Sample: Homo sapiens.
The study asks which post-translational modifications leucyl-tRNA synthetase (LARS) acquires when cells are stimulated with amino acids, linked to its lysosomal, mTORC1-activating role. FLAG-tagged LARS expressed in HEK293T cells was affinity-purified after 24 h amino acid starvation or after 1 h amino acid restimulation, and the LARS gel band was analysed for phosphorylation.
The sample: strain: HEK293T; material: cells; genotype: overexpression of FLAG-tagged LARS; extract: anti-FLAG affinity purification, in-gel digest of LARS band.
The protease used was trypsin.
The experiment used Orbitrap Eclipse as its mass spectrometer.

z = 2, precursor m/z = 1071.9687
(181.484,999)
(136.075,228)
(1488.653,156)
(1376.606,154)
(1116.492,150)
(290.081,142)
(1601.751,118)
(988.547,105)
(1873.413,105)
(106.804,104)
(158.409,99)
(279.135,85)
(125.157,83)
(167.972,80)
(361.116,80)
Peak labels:
136.075,imm Y
361.116,internal C[Carbamidomethyl]EA
1116.492,b10
1488.653,b13
1601.751,b14
Match: MVHNGIEYGDMQLIC[Carbamidomethyl]EAY - weak
Observed mass: 2141.923 Da